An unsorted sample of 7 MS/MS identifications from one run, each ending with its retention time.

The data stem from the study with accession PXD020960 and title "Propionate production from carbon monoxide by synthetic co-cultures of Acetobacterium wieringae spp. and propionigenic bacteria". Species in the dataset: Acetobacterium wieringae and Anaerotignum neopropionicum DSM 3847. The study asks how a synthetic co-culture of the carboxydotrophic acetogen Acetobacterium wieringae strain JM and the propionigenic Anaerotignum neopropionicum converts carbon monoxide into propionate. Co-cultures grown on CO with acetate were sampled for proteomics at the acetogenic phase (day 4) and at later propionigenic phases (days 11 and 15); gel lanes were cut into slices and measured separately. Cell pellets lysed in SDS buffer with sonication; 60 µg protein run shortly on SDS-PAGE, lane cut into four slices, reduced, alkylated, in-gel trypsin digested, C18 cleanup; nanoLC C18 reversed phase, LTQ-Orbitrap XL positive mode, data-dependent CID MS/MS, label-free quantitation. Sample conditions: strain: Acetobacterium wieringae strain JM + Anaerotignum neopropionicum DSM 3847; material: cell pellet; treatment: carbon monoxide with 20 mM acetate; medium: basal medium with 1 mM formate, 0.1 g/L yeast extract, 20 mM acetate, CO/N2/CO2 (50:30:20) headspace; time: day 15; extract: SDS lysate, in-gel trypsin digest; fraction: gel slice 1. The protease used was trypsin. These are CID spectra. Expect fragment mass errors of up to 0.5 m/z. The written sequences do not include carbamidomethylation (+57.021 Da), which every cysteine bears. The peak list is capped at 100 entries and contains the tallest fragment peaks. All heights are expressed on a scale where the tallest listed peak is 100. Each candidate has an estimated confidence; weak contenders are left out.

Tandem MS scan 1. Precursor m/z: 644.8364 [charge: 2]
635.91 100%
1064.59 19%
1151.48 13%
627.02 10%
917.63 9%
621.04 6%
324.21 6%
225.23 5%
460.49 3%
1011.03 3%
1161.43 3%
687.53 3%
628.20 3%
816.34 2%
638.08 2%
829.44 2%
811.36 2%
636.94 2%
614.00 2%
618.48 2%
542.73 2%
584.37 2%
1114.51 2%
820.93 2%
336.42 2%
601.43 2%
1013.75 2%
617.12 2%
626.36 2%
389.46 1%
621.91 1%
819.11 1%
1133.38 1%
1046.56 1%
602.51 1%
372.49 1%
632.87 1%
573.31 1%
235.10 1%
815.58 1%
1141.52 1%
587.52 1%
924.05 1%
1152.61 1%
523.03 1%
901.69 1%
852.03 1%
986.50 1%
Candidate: HSFTENIALTR
Probability: 0.99
Interpreted peaks: b(2) (225.23), y(4) (460.49), prec-H2O²⁺ (635.91), y(6) (687.53), b(7)-H2O (811.36), y(7) (816.34), b(7) (829.44), y(8) (917.63), y(9) (1064.59), y(10) (1151.48), y(10) isotope (1152.61)
Eluted at 24.6 min

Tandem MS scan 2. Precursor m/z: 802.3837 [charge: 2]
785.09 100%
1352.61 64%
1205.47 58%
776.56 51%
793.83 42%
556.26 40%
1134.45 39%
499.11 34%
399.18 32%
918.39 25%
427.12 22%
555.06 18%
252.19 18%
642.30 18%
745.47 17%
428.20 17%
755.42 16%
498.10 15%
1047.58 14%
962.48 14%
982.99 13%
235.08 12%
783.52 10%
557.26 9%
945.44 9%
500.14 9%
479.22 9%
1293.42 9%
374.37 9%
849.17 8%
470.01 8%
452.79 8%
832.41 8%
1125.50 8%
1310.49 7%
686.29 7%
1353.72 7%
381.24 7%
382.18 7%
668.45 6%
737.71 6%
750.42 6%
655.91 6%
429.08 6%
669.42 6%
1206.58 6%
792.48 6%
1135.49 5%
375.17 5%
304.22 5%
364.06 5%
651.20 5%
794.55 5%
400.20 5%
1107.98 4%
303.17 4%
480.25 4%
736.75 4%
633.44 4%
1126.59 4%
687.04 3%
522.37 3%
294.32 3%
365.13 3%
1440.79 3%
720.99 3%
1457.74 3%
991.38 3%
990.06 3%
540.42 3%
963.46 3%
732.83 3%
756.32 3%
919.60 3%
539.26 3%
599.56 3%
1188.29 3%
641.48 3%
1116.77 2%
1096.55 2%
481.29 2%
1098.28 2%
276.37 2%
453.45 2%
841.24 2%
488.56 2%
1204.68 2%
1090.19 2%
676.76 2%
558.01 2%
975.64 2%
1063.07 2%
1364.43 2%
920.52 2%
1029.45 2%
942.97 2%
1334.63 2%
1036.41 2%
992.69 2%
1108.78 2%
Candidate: NHFASEYIYNAFK
Probability: 0.99
Interpreted peaks: b(2)-NH3 (235.08), b(2) (252.19), y(2) (294.32), b(3)-H2O (381.24), b(3) (399.18), b(3) isotope (400.20), y(4) (479.22), b(5)-H2O (539.26), b(5) (557.26), y(5) (642.30), b(6) (686.29), y(12)²⁺ (745.47), y(6) (755.42), y(6) isotope (756.32), prec-H2O²⁺ (793.83), b(7)-NH3 (832.41), y(7) (918.39), b(8)-NH3 (945.44), b(8) (962.48), b(8) isotope (963.46), y(8)-H2O (1029.45), y(8) (1047.58), b(9) (1125.50), b(9) isotope (1126.59), y(9) (1134.45), y(9) isotope (1135.49), y(10) (1205.47), y(10) isotope (1206.58), b(11) (1310.49), y(11)-H2O (1334.63), y(11) (1352.61), y(11) isotope (1353.72), b(12) (1457.74)
Eluted at 34.7 min

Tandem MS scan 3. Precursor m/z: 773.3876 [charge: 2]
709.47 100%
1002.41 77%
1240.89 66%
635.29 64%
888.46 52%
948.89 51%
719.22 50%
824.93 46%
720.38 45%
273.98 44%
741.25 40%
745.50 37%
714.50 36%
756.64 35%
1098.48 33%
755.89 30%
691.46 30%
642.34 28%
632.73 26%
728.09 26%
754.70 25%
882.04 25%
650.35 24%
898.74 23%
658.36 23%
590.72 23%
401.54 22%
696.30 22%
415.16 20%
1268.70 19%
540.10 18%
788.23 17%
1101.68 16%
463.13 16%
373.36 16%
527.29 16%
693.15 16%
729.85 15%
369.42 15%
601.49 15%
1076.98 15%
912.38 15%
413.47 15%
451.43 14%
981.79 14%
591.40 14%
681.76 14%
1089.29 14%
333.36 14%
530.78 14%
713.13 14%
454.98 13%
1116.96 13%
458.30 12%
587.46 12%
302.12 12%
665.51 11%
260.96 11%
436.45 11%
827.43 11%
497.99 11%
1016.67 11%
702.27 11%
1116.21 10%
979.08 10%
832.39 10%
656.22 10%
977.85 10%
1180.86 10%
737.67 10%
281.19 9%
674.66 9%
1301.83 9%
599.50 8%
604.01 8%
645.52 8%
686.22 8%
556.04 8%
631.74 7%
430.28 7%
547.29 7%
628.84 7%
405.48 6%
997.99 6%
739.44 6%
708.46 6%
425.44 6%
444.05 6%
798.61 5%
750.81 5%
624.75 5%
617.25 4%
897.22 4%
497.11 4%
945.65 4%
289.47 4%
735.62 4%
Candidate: LMEAVGLIECDPAK
Probability: 0.99
Interpreted peaks: y(4) (430.28), b(7)-H2O (696.30), y(6)-NH3 (702.27), b(7) (714.50), y(6) (719.22), b(8) (827.43), y(7) (832.39), y(9) (1002.41), b(10)-H2O (1098.48), y(10) (1101.68)
Eluted at 35.0 min

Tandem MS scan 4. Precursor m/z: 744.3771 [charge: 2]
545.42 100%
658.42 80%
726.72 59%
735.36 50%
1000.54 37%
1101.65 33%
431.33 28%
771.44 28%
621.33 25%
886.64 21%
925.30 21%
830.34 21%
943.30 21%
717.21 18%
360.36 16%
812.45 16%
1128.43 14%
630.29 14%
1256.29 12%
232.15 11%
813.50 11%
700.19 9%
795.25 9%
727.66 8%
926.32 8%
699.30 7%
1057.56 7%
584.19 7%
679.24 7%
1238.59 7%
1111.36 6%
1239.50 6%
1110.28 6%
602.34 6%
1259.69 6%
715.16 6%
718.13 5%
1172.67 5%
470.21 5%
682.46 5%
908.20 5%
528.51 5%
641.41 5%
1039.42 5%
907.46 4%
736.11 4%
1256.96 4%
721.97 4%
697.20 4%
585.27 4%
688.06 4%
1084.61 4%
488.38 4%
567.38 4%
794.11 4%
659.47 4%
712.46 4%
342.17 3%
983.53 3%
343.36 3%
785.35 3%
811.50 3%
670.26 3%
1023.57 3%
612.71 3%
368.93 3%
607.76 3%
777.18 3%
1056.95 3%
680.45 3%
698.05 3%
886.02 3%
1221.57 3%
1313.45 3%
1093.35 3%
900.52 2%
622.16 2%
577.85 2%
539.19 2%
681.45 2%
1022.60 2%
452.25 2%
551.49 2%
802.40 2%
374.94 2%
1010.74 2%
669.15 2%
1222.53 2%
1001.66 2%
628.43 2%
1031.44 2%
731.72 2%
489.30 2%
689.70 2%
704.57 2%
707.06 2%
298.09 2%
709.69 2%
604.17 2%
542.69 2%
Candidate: IDSATNDIINAQGR
Probability: 0.99
Interpreted peaks: y(2) (232.15), y(3)-H2O (342.17), y(3) (360.36), y(4) (431.33), b(5)-H2O (470.21), b(5) (488.38), y(5) (545.42), b(6)-H2O (584.19), b(6) (602.34), y(12)-H2O²⁺ (621.33), y(12)²⁺ (630.29), y(6)-NH3 (641.41), y(6) (658.42), y(6) isotope (659.47), b(7)-H2O (699.30), b(7)-NH3 (700.19), b(7) (717.21), b(7) isotope (718.13), prec-H2O²⁺ (735.36), y(7) (771.44), b(8)-H2O (812.45), b(8) (830.34), y(8) (886.64), b(9)-H2O (925.30), b(9) (943.30), y(9)-NH3 (983.53), y(9) (1000.54), y(9) isotope (1001.66), b(10) (1057.56), y(10)-NH3 (1084.61), y(10) (1101.65), b(11) (1128.43), y(11) (1172.67), b(12)-H2O (1238.59), y(12) (1259.69)
Eluted at 22.6 min

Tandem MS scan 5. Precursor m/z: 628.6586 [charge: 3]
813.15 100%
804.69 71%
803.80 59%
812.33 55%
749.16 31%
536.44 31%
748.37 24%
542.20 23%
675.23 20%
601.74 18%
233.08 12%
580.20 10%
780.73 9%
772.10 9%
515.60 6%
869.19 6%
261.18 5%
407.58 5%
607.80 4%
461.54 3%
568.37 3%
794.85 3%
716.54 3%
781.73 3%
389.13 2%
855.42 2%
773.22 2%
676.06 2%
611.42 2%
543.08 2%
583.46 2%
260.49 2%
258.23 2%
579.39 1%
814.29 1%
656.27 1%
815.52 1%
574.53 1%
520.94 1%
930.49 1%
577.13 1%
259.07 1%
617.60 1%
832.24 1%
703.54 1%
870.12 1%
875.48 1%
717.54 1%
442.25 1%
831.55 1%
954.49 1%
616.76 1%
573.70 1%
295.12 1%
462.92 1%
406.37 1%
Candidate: FIQM[Oxidation]FGDVVQEIGKEK
Probability: 0.99
Interpreted peaks: a(2) (233.08), b(2) (261.18), b(3) (389.13), y(4) (461.54), y(9)²⁺ (515.60), b(4) (536.44), y(14)³⁺ (542.20), y(11)²⁺ (601.74), y(12)²⁺ (675.23), y(13)²⁺ (748.37), b(14)²⁺ (804.69), y(14)²⁺ (812.33), b(7) (855.42), y(15)²⁺ (869.19)
Eluted at 37.8 min

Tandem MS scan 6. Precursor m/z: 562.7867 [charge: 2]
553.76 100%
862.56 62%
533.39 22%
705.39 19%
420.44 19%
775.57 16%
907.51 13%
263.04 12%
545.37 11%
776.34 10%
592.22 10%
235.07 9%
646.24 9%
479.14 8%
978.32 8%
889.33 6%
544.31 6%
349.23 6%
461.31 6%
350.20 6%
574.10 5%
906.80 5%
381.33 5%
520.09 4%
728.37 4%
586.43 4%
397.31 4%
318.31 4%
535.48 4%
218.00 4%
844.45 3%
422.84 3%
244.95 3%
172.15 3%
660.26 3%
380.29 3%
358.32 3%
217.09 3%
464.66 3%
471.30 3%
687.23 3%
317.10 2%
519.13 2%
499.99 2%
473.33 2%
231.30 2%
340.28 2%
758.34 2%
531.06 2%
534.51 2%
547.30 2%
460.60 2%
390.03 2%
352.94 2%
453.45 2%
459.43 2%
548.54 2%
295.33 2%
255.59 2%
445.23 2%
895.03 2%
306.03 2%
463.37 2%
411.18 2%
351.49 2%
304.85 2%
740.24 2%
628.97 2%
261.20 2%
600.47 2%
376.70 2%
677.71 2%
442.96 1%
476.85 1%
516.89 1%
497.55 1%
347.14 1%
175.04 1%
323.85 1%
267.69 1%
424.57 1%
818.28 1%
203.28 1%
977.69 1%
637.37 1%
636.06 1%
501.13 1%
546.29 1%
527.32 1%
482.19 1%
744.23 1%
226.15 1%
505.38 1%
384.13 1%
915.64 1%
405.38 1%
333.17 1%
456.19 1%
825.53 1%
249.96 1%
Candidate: DFSEIIAMAK
Probability: 0.99
Interpreted peaks: y(2) (218.00), a(2) (235.07), b(2) (263.04), y(3) (349.23), y(4) (420.44), b(4)-H2O (461.31), b(4) (479.14), y(5) (533.39), y(5) isotope (534.51), prec-H2O²⁺ (553.76), b(5) (592.22), y(6) (646.24), b(6)-H2O (687.23), b(6) (705.39), y(7) (775.57), y(8)-H2O (844.45), y(8) (862.56), b(8)-H2O (889.33), b(8) (907.51)
Eluted at 43.6 min

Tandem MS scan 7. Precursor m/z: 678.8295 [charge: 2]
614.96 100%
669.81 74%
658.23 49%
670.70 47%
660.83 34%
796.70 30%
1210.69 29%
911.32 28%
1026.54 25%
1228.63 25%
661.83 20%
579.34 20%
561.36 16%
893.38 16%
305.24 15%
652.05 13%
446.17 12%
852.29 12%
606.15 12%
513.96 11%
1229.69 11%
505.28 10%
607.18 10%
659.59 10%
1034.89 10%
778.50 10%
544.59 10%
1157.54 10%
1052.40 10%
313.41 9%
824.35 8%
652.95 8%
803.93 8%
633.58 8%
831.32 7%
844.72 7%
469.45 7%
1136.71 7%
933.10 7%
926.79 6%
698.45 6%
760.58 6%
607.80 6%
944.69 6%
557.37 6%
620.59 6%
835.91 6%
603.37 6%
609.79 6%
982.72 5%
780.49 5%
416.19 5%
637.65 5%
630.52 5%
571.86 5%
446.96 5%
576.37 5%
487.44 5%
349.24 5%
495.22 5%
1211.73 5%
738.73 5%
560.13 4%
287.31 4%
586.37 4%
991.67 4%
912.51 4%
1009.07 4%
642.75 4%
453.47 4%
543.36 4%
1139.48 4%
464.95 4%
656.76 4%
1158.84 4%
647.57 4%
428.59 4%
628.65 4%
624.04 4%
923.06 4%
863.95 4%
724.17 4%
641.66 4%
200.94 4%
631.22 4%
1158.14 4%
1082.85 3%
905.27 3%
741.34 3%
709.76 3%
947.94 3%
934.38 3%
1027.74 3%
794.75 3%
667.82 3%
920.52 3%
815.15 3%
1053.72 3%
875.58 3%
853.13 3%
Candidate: KAMDDYKAETGK
Probability: 0.99
Interpreted peaks: y(3)-H2O (287.31), y(3) (305.24), b(3)-H2O (313.41), b(4) (446.17), y(5) (505.28), y(9)²⁺ (513.96), b(5)-H2O (543.36), b(5) (561.36), y(10)²⁺ (579.34), y(11)²⁺ (614.96), prec-H2O²⁺ (669.81), y(7)-H2O (778.50), y(7) (796.70), a(7) (824.35), b(7) (852.29), b(7) isotope (853.13), y(8) (911.32), y(8) isotope (912.51), y(9) (1026.54), b(9) (1052.40), y(10)-H2O (1139.48), y(10) (1157.54), b(11) (1210.69), y(11) (1228.63), y(11) isotope (1229.69)
Eluted at 12.0 min